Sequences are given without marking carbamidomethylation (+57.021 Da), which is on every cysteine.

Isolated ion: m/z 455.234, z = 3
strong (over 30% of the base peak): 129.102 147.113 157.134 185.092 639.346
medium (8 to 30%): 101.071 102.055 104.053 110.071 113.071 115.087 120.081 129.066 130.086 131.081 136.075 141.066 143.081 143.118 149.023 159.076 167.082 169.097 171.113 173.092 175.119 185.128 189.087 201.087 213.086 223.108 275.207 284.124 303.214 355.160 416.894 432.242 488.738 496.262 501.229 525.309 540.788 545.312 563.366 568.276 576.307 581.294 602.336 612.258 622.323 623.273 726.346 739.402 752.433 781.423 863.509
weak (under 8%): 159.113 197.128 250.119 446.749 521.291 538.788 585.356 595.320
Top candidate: DPAAEQLNSYKK - secure
Modifications: none | Formula: C59H94N16O21 | Monoisotopic mass: 1362.6779 Da | Intensity explained: 48% | Backbone bonds with an ion: 9 of 11 | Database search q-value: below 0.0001 | Protein: Catalase (A0A7M7QCG1) | Residues: 109-120 | Neutral mass: 1362.680 Da | Stretches of unproven order: E5-Q6, S9-Y10
Ions assigned: 129.102 y1-H2O; 185.092 a2; 147.113 y1; 639.346 y5; 136.075 imm. Y; 213.086 b2; 130.086 y1-NH3; 101.071 imm. Q; 540.788 y9(2+); 102.055 imm. E; 284.124 b3; 576.307 y10(2+); 525.309 y4; 752.433 y6; 496.262 y8-H2O(2+); 416.894 y11(3+); 622.323 y5-NH3; 275.207 y2; 612.258 b6; 355.160 b4

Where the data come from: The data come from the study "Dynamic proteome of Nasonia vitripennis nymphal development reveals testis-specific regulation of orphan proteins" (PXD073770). Origin (species): Nasonia vitripennis. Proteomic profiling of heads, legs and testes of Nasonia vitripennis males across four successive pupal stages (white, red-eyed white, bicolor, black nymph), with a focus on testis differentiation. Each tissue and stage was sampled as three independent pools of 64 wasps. The enzyme used for digestion was trypsin. The spectra were recorded on Q Exactive HF.